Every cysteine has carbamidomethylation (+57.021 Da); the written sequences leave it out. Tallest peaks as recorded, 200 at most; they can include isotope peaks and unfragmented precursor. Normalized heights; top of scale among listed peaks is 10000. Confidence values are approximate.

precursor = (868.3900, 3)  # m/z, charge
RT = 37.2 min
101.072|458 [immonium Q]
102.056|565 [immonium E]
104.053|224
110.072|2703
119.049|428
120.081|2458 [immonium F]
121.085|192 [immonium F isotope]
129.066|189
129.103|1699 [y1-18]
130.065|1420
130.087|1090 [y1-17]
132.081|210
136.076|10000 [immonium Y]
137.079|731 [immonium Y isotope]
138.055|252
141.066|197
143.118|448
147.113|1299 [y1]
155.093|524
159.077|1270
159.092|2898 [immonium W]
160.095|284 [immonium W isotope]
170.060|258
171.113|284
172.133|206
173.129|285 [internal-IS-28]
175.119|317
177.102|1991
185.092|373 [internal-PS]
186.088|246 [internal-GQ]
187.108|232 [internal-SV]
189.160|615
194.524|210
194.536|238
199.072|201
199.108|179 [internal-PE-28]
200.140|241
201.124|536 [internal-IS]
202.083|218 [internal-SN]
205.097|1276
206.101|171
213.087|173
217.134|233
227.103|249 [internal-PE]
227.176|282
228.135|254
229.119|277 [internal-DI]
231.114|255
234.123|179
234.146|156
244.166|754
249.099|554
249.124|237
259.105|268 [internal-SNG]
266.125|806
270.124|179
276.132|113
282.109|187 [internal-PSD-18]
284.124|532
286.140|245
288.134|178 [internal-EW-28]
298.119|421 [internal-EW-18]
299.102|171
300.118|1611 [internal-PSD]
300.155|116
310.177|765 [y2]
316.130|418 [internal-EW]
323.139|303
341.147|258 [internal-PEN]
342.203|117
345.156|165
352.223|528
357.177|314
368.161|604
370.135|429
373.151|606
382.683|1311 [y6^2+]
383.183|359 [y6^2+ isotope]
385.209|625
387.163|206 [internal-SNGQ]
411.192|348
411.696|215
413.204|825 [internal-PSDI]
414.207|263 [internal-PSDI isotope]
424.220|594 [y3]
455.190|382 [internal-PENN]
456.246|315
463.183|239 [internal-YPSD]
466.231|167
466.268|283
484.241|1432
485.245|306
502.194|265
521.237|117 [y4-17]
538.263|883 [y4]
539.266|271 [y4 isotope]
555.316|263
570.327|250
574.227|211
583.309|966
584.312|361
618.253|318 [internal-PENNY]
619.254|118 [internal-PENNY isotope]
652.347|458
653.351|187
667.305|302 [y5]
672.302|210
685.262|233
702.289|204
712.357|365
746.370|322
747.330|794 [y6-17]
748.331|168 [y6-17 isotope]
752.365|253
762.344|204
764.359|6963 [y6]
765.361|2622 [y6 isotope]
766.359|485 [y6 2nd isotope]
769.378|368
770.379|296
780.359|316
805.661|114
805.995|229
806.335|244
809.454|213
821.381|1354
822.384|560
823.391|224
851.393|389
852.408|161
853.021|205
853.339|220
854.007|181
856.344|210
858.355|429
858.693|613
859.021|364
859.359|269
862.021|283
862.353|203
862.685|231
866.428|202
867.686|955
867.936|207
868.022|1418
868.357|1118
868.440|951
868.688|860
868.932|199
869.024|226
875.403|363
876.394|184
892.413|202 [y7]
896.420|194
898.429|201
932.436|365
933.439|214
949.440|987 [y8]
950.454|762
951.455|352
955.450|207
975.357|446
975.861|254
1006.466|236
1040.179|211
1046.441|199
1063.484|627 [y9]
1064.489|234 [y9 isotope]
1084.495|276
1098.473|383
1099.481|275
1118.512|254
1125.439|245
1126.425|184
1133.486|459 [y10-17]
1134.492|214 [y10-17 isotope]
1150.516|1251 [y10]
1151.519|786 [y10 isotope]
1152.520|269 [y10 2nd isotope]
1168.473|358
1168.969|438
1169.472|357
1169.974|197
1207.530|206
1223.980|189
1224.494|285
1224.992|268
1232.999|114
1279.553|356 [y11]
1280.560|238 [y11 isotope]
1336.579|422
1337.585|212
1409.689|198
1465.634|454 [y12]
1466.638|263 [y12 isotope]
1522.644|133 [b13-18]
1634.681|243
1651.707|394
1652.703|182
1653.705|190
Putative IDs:
1. (+43.01)-GFYPSDISVEWESNGQPENNYK (probable)
Mods: carbamylation on the N-terminus
Molecular formula: C115H159N29O41
Calculated mass: 2602.1248 Da
Backbone bonds with an ion: 12 of 21
Protein: Immunoglobulin heavy constant gamma 2 (IGHG2, P01859)
Location: 250-271
Order not shown by the fragments: G1-E10

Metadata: Organism: Homo sapiens. Sample conditions: material: blood plasma; clinical group: obesity; extract: undepleted plasma digest. Digested with trypsin. Fragmented using HCD.